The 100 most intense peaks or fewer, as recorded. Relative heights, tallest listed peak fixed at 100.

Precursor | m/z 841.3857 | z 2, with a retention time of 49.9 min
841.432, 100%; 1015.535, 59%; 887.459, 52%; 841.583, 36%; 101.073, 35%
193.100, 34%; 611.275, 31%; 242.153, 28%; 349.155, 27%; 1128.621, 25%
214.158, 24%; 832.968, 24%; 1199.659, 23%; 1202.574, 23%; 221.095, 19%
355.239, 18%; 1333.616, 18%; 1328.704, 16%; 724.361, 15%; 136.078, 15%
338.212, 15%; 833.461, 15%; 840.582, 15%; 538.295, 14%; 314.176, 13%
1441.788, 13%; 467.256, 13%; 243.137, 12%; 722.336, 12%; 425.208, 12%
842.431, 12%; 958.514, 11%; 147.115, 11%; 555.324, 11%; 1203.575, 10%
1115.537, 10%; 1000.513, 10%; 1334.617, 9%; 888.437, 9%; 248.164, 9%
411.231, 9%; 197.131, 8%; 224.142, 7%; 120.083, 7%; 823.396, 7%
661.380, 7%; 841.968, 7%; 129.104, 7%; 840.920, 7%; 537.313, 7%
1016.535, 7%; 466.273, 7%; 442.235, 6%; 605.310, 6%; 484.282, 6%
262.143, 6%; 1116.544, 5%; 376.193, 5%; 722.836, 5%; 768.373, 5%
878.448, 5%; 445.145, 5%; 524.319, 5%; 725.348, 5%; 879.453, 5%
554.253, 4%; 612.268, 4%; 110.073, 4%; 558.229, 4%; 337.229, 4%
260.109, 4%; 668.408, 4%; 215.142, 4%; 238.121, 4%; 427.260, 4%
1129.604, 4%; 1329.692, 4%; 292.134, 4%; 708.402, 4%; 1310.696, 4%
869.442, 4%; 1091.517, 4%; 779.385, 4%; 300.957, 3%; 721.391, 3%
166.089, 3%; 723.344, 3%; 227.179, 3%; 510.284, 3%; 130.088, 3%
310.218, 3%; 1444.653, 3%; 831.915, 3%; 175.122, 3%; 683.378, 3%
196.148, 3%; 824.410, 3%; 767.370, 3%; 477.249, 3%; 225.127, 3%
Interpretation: GYQMSDIYIGEYDK, probability 0.99
Modifications: none; Molecular formula: C75H108N16O26S; Theoretical neutral mass: 1680.7341 Da; Share of listed intensity explained: 29%; Backbone bonds with an ion: 11 of 13; Source protein: DUF421 domain-containing protein (BTBSAS_50091, A0A1D2KET9); Measured neutral mass: 1680.757 Da
Interpreted peaks: 147.12: y1; 262.14: y2; 425.21: y3; 554.25: y4; 611.28: y5; 724.36: y6; 1000.51: y8; 1115.54: y9; 1202.57: y10; 1333.62: y11; 221.10: b2; 349.16: b3; 129.10: y1-H2O; 130.09: y1-NH3; 1444.65: y12-NH3; 722.34: y12-H2O(2+); 193.10: a2; 101.07: imm(Q); 136.08: imm(Y); 722.84: y12-H2O(2+)+i; 723.34: y12-H2O(2+)+2i; 1116.54: y9+i; 1203.58: y10+i; 1334.62: y11+i
Further peaks fit a co-eluting peptide: QLLEALGAPEHLYTK, 2+, precursor 841.97. Ions: 242.15: b2; 248.16: y2; 355.24: b3; 411.23: y3; 484.28: b4; 555.32: b5; 661.38: y5; 668.41: b6; 958.51: y8; 1015.54: y9; 1128.62: y10; 1199.66: y11; 1328.70: y12; 1441.79: y13

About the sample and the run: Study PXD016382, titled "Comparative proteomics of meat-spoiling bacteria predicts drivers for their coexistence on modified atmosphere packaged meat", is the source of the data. The sample: material: bacterial cells; medium: meat simulation medium; time: exponential growth phase. Cleaved with trypsin. Instrument = Q Exactive HF-X; fragmentation = HCD.